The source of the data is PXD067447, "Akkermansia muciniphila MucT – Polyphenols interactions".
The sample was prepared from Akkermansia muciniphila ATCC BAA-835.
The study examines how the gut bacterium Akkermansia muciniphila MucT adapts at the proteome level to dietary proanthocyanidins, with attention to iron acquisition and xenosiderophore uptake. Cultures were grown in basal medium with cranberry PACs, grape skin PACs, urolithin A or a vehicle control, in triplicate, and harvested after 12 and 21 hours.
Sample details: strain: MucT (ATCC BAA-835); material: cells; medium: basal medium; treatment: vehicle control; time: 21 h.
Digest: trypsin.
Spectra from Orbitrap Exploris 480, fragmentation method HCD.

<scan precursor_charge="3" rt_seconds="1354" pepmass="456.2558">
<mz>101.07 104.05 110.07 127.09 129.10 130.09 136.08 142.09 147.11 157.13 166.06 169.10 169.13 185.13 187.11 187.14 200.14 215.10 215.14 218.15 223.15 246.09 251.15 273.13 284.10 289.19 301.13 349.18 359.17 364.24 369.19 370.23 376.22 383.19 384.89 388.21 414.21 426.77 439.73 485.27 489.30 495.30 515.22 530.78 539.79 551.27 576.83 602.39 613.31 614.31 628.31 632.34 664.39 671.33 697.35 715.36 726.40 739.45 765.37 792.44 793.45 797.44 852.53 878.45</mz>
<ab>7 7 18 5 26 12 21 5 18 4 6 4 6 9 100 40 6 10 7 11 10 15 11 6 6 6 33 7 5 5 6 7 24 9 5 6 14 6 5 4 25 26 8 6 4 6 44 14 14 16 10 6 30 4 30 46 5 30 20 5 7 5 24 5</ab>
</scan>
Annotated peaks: 147.11 = y1 +K | 218.15 = y2 +A | 289.19 = y3 +A | 376.22 = y4 +S | 489.30 = y5 +I | 602.39 = y6 +I | 739.45 = y7 +H | 370.23 = y7^2 | 852.53 = y8 +I | 426.77 = y8^2 | 495.30 = y9^2 +H | 576.83 = y10^2 +Y | 384.89 = y10^3 | 215.10 = b2 +DV | 515.22 = b4 +YH | 628.31 = b5 +I | 765.37 = b6 +H | 383.19 = b6^2 | 878.45 = b7 +I | 439.73 = b7^2 | 539.79 = b9^2 +IS | 129.10 = y1-H2O | 130.09 = y1-NH3 | 200.14 = y2-H2O | 530.78 = b9-H2O^2 | 187.11 = a2 | 223.15 = int. HI-CO | 251.15 = int. HI | 273.13 = int. YH-CO | 301.13 = int. YH | 364.24 = int. IHI | 414.21 = int. YHI | 551.27 = int. YHIH | 110.07 = Imm-H | 136.08 = Imm-Y
Candidates:
* DVYHIHIISAAK (secure)
Modified residues: none
Elemental formula: C63H99N17O17
Mass error: +3.7 ppm
Intensity explained: 65%
Bonds covered: 10 of 11
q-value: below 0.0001
From protein: Uncharacterized protein (Amuc_0513, B2UNY1)
Protein positions: 722-733
Species: Akkermansia muciniphila
Precursor neutral mass: 1365.746 Da
Stretches of unproven order: D1-V2